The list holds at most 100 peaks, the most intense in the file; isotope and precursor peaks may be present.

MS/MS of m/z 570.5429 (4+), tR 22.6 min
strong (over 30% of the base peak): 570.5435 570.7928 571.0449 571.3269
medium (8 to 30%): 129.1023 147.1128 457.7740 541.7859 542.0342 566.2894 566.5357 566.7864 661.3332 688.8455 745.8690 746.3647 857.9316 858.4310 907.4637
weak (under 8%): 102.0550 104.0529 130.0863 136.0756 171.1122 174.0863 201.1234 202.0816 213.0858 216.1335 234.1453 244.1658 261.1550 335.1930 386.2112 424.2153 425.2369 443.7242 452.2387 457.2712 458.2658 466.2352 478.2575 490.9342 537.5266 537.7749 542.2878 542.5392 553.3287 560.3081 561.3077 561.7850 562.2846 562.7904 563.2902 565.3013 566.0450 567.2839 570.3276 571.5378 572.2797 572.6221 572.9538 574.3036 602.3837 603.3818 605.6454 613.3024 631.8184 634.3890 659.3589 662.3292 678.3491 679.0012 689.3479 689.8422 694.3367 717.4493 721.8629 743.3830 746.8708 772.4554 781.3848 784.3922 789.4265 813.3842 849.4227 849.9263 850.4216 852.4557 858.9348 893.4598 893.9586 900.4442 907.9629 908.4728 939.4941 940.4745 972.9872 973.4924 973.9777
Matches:
1. DLRFEKNNDRPISEVMTSK (confidence 0.99)
Mods: none | Elemental formula: C96H159N29O33S | Precursor mass error: +2.2 ppm | Share of listed intensity explained: 67% | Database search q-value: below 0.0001 | Source protein: Inosine-5'-monophosphate dehydrogenase (guaB, F0RFY9) | Residues: 142-160 | Species: Cellulophaga lytica | Observed mass: 2278.142 Da
Fragment matches:
147.1128	y1
234.1453	y2
335.1930	y3
466.2352	y4
565.3013	y5
694.3367	y6
781.3848	y7
574.3036	y10²⁺
631.8184	y11²⁺
688.8455	y12²⁺
745.8690	y13²⁺
541.7859	y18⁴⁺
661.3332	b5
789.4265	b6
452.2387	b7²⁺
857.9316	b14²⁺
572.2797	b14³⁺
907.4637	b15²⁺
972.9872	b16²⁺
129.1023	y1-H2O
130.0863	y1-NH3
216.1335	y2-H2O
386.2112	b6-H2O²⁺
443.7242	b7-NH3²⁺
784.3922	b13-H2O²⁺
849.4227	b14-NH3²⁺
201.1234	a2
566.0450	parent-H2O⁴⁺
566.2894	parent-NH3⁴⁺
570.5435	parent⁴⁺
102.0550	immonium E
104.0529	immonium M
542.0342	y18⁴⁺ M+1
542.2878	y18⁴⁺ M+2
542.5392	y18⁴⁺ M+3
566.5357	parent-NH3⁴⁺ M+1
566.7864	parent-NH3⁴⁺ M+2
570.7928	parent⁴⁺ M+1
571.0449	parent⁴⁺ M+2
689.3479	y12²⁺ M+1
746.3647	y13²⁺ M+1
746.8708	y13²⁺ M+2
849.9263	b14-NH3²⁺ M+1
850.4216	b14-NH3²⁺ M+2
858.4310	b14²⁺ M+1
858.9348	b14²⁺ M+2
907.9629	b15²⁺ M+1
908.4728	b15²⁺ M+2
973.4924	b16²⁺ M+1

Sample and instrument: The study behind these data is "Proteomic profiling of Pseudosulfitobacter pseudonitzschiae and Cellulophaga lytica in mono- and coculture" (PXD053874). Organisms in this study: Cellulophaga lytica and Pseudosulfitobacter pseudonitzschiae. Sample details: material: cells from agar colonies; medium: RMAR agar (1.2% agar). Enzyme: trypsin. Measured on Orbitrap Exploris 480 (HCD).